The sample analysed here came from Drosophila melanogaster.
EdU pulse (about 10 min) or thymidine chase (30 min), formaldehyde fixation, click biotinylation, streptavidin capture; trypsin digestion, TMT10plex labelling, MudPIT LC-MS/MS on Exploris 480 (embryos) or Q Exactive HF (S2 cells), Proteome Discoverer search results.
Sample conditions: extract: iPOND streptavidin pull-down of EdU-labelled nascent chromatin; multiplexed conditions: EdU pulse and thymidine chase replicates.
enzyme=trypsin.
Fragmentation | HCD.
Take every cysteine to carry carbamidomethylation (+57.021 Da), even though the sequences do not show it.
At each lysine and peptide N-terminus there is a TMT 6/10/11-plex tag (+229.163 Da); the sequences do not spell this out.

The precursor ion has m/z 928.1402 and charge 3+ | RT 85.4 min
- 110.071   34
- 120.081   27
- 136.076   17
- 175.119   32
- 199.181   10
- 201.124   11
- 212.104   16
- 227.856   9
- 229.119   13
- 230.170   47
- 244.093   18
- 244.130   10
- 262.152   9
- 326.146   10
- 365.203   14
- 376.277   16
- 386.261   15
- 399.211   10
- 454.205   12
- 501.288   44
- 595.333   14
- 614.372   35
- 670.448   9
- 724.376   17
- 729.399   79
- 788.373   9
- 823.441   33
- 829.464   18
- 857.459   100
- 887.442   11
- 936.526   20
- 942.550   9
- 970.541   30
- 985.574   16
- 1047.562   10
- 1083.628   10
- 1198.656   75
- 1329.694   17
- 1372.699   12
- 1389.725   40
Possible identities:
1) GVDLDQLLDMPNNQLVELM[Oxidation]HSR	firm, 99%
Chemical formula: C115[13C]4H197N32[15N]O39S2
Theoretical neutral mass: 2781.3992 Da
Precursor error: -0.2 ppm
Intensity explained: 84%
Bond coverage: 14 of 21
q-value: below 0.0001
From protein: 40S ribosomal protein S15 (RpS15, Q7JZW2)
Species: Drosophila melanogaster
Precursor neutral mass: 2781.399 Da
Order taken from the database: G1-V2, P11-L15, E17-M19
Marked peaks:
- 110.071   34 <immonium H>
- 120.081   27 <unknown>
- 136.076   17 <unknown>
- 175.119   32 <y1>
- 199.181   10 <unknown>
- 201.124   11 <internal-DL-CO>
- 212.104   16 <internal-PN>
- 227.856   9 <unknown>
- 229.119   13 <internal-DL>
- 230.170   47 <whole tag>
- 244.093   18 <internal-DQ>
- 244.130   10 <unknown>
- 262.152   9 <y2>
- 326.146   10 <internal-PNN>
- 365.203   14 <unknown>
- 376.277   16 <unknown>
- 386.261   15 <b2>
- 399.211   10 <y3>
- 454.205   12 <internal-PNNQ>
- 501.288   44 <b3>
- 595.333   14 <y5-CH4SO>
- 614.372   35 <b4>
- 670.448   9 <unknown>
- 724.376   17 <y6-CH4SO>
- 729.399   79 <b5>
- 788.373   9 <y6>
- 823.441   33 <y7-CH4SO>
- 829.464   18 <a6>
- 857.459   100 <b6>
- 887.442   11 <y7>
- 936.526   20 <y8-CH4SO>
- 942.550   9 <a7>
- 970.541   30 <b7>
- 985.574   16 <unknown>
- 1047.562   10 <unknown>
- 1083.628   10 <b8>
- 1198.656   75 <b9>
- 1329.694   17 <b10>
- 1372.699   12 <unknown>
- 1389.725   40 <y12-CH4SO>